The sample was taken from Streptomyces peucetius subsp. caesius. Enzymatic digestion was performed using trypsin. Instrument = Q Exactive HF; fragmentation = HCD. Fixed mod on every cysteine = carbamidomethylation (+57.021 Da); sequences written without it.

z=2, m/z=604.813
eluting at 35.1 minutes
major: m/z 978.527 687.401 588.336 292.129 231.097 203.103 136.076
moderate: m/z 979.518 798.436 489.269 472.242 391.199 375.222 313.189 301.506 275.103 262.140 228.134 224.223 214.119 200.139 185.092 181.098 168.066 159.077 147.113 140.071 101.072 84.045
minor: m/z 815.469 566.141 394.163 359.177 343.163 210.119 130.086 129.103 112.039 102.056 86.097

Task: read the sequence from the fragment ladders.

The precursor m/z of 604.813 at charge 2+ translates to a neutral mass of 1207.611 Da.

Reading from the C-terminal end, the y series starts at water plus a proton (19.018):
y1 147.113: +128.095 = K
y2 262.140: +115.027 = D
y3 375.222: +113.082 = L/I
y4 489.269: +114.047 = N
y5 588.336: +99.067 = V
y6 687.401: +99.065 = V
y7 815.469: +128.068 = Q
y8 978.527: +163.058 = Y
Between the last y ion and the whole peptide (MH+): 230.09 = a gap that fits E + T, or M + V (order open)

b series read N-terminus first; origin at a proton (1.007):
b2 231.097: +230.090 = a gap that fits E + T, or M + V (order open)
b3 394.163: +163.066 = Y

Together the steps give {230.090}YQVVNLDK, with each open stretch written as its mass. Mass does not tell L from I, so L stands for either.

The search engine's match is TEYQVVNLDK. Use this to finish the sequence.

230.090 Da is TE, whose residues add up to 230.090.
The whole peptide comes to 1207.608 Da, against 1207.611 measured.

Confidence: 99%
Peak identities:
  147.11 y1
  262.14 y2
  375.22 y3
  489.27 y4
  588.34 y5
  687.40 y6
  815.47 y7
  978.53 y8
  231.10 b2
  394.16 b3
  129.10 y1-H2O
  130.09 y1-NH3
  472.24 y4-NH3
  798.44 y7-NH3
  203.10 a2
  200.14 internal-QV-CO
  214.12 internal-VN
  228.13 internal-QV
  292.13 internal-YQ
  313.19 internal-VVN
  343.16 internal-NLD
  391.20 internal-YQV
  84.05 imm. E-H2O
  86.10 imm. L/I
  101.07 imm. Q
  102.06 imm. E
  136.08 imm. Y